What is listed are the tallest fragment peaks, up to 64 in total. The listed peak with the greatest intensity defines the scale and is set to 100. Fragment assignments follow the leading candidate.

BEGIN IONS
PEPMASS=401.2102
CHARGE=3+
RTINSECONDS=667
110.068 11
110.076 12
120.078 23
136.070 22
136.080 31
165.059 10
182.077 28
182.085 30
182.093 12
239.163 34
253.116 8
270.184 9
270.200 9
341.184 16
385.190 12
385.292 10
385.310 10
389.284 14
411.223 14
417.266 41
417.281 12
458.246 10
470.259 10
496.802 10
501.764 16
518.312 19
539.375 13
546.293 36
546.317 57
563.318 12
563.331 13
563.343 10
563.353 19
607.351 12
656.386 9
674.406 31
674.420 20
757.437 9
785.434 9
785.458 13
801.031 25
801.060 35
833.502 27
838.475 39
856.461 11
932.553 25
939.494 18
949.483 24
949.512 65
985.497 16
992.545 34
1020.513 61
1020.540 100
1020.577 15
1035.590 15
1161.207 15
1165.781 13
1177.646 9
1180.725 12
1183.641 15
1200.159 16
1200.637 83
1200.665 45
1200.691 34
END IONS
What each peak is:
* 182.09 = y1
* 253.12 = y2
* 270.20 = b2
* 417.27 = b3
* 546.29 = b4
* 674.41 = b5
* 411.22 = b6 2+
* 949.48 = b7
* 1020.54 = b8
* 656.39 = b5-H2O
* 757.44 = b6-CH4SO
* 501.76 = b8-H2O 2+
* 389.28 = a3
* 518.31 = a4
* 992.55 = a8
* 120.08 = Imm-F
* 136.08 = Imm-Y
Candidate: RLFEKM(ox)QAY
Estimated probability: 0.99
Elemental formula: C54H84N14O15S; Calculated mass: 1200.5961 Da; Error: +10.5 ppm; Intensity explained: 31%; Backbone bonds with an ion: 7 of 8; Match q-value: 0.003; Observed mass: 1200.609 Da; Order not fixed by the main ion series: R1-L2

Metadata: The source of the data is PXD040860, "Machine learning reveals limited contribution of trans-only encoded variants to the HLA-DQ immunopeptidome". Species: Homo sapiens. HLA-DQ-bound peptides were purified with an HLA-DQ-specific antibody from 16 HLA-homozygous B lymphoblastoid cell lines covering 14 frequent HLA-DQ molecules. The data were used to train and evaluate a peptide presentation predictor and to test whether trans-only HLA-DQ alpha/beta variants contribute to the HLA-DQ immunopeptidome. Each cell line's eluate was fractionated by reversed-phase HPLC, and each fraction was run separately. Conditions of this sample: run type: fraction series; strain: IHW09063; material: HLA-homozygous B lymphoblastoid cells; medium: RPMI with 15% fetal bovine serum and sodium pyruvate; extract: HLA-DQ-bound peptides (SPVL3 antibody affinity eluate); fraction: RP-HPLC fraction 20. Keep in mind that nobody digested this sample with a protease before measuring it. The peptides were measured on TripleTOF 5600.